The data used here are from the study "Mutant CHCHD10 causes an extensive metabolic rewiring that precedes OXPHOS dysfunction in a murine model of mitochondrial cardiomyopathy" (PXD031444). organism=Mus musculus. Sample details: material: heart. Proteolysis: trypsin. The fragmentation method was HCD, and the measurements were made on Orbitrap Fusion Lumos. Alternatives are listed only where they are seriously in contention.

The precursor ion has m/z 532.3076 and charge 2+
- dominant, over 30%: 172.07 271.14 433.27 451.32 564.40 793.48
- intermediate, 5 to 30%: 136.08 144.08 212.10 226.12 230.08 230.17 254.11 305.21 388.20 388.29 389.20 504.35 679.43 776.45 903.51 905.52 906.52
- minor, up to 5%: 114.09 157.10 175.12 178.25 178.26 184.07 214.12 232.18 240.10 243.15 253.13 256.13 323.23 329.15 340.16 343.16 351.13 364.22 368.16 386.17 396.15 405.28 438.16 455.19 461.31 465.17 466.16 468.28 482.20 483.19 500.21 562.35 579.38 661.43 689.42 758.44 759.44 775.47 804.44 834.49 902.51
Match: NGVNDIK(+304.21) (prob. 0.98)
PTMs: a TMTpro tag on K7
Molecular formula: C39[13C]7H79N11[15N]2O15
Theoretical neutral mass: 1062.5994 Da
Precursor mass error: +1.2 ppm
Intensity explained: 64%
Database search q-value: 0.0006
Protein: cAMP-dependent protein kinase catalytic subunit alpha (Prkaca, P05132)
Organism: Mus musculus
Precursor neutral mass: 1062.601 Da
Interpreted peaks: a2 144.08; int GV 157.10; b2 172.07; int VN 214.12; int ND 230.08; a3 243.15; b3-H2O 253.13; b3-NH3 254.11; b3 271.14; whole tag 305.21; int VND 329.15; int NDI 343.16; b4-NH3 368.16; int GVND 386.17; y1 451.32; b5-H2O 482.20; b5-NH3 483.19; b5 500.21; y2 564.40; y3 679.43; y4-H2O 775.47; y4-NH3 776.45; y4 793.48